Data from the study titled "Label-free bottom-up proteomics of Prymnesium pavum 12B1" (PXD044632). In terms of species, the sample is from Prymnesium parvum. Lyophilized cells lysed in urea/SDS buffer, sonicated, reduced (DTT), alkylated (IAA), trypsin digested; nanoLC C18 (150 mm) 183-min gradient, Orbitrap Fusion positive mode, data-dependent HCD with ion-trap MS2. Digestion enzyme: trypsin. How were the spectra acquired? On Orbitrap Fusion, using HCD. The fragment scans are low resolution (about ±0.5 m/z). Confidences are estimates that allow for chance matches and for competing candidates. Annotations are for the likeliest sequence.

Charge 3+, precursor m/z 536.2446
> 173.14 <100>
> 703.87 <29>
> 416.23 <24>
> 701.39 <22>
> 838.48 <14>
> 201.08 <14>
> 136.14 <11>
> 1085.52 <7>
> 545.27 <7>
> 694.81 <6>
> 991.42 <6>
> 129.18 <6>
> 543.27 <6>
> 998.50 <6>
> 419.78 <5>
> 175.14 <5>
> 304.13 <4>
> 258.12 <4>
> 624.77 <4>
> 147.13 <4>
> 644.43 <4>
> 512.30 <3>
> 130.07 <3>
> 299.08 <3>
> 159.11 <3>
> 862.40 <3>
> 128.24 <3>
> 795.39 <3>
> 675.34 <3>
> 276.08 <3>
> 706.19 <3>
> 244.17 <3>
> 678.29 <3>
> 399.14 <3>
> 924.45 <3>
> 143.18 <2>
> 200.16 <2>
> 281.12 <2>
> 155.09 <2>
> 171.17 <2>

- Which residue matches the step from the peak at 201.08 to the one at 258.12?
  For a gap of 57.04, the match is glycine (G), with residue mass 57.02.

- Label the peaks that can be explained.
  a2 173.14, y13++ 703.87, y4 416.23, y7 701.39, y8 838.48, b2 201.08, Y immonium 136.14, y10 1085.52, y5 545.27, y13-H2O++ 694.81, y10++ 543.27, y9 998.50, y8++ 419.78, y1 175.14, b3 258.12, y11++ 624.77, y6 644.43, y12++ 675.34, y2-H2O 244.17

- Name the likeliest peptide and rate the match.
  TVGTYSC(cam)HGVEPGSR (high, 99%)

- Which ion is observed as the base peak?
  The signal at m/z 173.14 corresponds to a2, namely the first 2 residues (TV), charge 1+, minus CO.